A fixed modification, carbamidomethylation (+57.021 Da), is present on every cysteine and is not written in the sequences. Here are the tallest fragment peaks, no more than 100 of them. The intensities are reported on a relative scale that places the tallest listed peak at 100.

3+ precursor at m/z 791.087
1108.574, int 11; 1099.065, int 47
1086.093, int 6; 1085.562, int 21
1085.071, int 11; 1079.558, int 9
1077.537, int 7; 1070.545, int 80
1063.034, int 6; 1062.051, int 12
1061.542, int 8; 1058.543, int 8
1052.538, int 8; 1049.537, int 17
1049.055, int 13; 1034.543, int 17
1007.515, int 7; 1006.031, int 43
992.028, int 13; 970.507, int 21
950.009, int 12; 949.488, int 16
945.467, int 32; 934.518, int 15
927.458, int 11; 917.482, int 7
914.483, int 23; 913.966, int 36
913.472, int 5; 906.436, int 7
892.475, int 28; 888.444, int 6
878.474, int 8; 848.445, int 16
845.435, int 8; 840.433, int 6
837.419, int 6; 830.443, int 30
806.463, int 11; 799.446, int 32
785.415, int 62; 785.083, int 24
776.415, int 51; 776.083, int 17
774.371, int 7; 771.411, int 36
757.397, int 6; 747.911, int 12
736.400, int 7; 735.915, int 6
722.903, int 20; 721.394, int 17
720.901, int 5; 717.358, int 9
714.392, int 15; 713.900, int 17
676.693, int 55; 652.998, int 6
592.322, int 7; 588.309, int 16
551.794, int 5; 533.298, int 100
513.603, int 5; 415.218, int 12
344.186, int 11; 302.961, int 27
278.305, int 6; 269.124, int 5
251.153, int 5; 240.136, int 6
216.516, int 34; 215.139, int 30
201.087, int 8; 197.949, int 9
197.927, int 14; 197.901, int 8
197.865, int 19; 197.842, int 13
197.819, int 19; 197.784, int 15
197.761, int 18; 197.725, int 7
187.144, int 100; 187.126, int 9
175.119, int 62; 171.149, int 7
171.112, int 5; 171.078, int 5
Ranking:
1. TIEALMDRGAIVRDLENLGER [99%]
Calculated monoisotopic mass: 2370.2325 Da; Bond coverage: 14 of 20; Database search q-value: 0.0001; From protein: Small ribosomal subunit protein bS6m (MRPS6, P82932); Position in protein: 25-45; Precursor neutral mass: 2370.239 Da; Stretches of unproven order: T1-I2, L5-D7, G9-A10, I11-R13
Fragment assignments:
175.12: y1
588.31: y5
717.36: y6
830.44: y7
945.47: y8
721.39: y13++
799.45: y14++
676.69: y18+++
215.14: b2
344.19: b3
415.22: b4
774.37: b7
1058.54: b10
713.90: b13++
771.41: b14++
892.48: b16++
949.49: b17++
1006.03: b18++
1034.54: b19++
1099.07: b20++
927.46: y8-H2O
848.45: y15-NH3++
913.47: y16-H2O++
913.97: y16-NH3++
970.51: y17-NH3++
1070.55: y19-NH3++
187.14: a2
785.08: precursor-H2O+++
785.42: precursor-NH3+++
171.11: int(LG)
201.09: int(EA)

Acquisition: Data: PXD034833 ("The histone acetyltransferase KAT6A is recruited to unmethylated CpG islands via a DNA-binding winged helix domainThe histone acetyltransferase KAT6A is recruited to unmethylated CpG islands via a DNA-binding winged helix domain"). organism=Homo sapiens. Sample details: strain: HEK293; material: cells; extract: FLAG immunoprecipitation. For digestion, trypsin was used. Setup: Q Exactive HF, HCD.